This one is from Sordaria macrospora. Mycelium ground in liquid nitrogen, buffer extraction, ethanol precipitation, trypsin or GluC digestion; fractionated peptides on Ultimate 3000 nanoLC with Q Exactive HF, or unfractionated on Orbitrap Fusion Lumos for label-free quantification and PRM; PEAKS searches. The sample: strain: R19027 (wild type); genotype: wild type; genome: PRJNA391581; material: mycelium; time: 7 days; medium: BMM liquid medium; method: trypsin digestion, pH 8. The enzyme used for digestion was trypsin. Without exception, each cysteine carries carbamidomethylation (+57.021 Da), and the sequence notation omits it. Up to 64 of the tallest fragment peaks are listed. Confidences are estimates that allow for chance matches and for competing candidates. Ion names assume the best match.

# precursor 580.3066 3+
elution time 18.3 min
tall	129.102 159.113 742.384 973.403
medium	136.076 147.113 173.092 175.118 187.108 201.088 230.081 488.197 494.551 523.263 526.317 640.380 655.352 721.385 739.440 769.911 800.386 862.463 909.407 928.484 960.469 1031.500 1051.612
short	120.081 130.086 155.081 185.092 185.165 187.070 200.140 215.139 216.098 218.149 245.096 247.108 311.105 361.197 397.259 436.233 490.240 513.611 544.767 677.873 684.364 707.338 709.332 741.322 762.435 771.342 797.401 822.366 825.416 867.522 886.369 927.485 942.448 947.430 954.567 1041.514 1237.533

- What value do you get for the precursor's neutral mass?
  Neutral mass: 1737.898 Da; formula: (m/z − 1.00728) × 3.

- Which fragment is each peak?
  - 147.11: y1+ +K
- 397.26: y3+ +HL
- 640.38: y6+ +GSV
- 739.44: y7+ +V
- 954.57: y9+ +SK
- 1051.61: y10+ +P
- 526.32: y10++
- 677.87: y13++ +TSD
- 721.39: y14++ +S
- 769.91: y15++ +P
- 513.61: y15+++
- 201.09: b2+ +AE
- 129.10: y1-H2O+
- 130.09: y1-NH3+
- 825.42: y16-H2O++
- 173.09: a2+
- 488.20: int PSTSD

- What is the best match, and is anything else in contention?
  AEPSTSDPSKVGSVHLK (confident, 99%)